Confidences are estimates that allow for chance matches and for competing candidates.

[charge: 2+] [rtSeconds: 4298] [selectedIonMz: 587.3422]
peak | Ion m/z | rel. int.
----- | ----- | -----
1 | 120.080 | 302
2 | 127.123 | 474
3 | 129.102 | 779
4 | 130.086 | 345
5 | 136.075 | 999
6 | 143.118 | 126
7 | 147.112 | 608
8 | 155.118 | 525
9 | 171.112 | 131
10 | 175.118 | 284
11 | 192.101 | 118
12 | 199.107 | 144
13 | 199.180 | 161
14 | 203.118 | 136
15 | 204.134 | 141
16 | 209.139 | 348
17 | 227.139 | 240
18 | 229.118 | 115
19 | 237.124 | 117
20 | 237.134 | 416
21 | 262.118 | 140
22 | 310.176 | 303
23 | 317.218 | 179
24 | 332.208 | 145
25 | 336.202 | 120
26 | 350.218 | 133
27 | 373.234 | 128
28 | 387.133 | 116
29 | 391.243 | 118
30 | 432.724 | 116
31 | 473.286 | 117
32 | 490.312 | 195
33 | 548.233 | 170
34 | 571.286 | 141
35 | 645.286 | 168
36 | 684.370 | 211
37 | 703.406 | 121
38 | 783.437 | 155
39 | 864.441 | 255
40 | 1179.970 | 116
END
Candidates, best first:
* (+26.02)-KVHVIFNYK, probability 75%
Precursor neutral mass: 1172.670 Da
Ions assigned:
ion	m/z
immonium F	120.080
a1	127.123
y1-H2O	129.102
y1-NH3	130.086
immonium Y	136.075
y1	147.112
b1	155.118
int. VH-CO	209.139
int. VH	237.134
int. FN	262.118
y2	310.176
int. VHV	336.202
int. HVI	350.218
b3-H2O	373.234
b3	391.243
b4-NH3	473.286
b4	490.312
y4	571.286
y5	684.370
y6	783.437

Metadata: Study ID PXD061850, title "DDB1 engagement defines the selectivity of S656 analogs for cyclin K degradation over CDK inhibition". The biological source of the sample is Homo sapiens. The sample: strain: OCI-AML5; material: cells. Proteolysis: trypsin. The mass spectrometer used was Q Exactive HF, with HCD as the fragmentation method.